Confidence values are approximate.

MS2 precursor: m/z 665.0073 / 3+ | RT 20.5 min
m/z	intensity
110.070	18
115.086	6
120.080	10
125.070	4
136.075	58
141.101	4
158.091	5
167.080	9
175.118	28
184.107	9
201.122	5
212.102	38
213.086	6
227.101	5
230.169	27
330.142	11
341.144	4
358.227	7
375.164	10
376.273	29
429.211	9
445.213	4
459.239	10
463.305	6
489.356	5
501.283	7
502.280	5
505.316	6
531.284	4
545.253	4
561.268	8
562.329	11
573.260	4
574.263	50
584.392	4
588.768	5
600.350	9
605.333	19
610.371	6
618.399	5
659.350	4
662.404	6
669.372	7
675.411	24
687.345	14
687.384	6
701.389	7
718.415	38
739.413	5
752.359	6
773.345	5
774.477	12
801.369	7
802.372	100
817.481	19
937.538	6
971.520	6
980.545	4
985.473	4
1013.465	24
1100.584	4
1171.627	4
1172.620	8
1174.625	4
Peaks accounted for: 136.075 is imm Y; 158.091 is y1-NH3; 175.118 is y1; 184.107 is int. PN-CO; 201.122 is int. LS; 212.102 is int. PN; 213.086 is int. DP; 230.169 is intact tag; 375.164 is int. PNY; 459.239 is b3; 574.263 is b4; 605.333 is y5; 659.350 is a5; 687.345 is b5; 701.389 is y6-NH3; 718.415 is y6; 802.372 is b6; 817.481 is y7; 980.545 is y8; 985.473 is a8; 1013.465 is b8
Top candidate: [TMT6plex]-GGDDLDPNYVLSSR[Deamidated]VR (90%)
Modified residues: a TMT 6/10/11-plex tag on the N-terminus and citrullination on R14; Elemental formula: C82[13C]4H138N23[15N]O30; Calculated mass: 1992.0115 Da; Error: -5.7 ppm; Intensity explained: 60%; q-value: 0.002; Precursor neutral mass: 1992.000 Da; Residues whose order the peaks leave open: G1-D3, P7-N8, S12-V15

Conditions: The proteins were cleaved with trypsin. MS2 fragmentation method: HCD.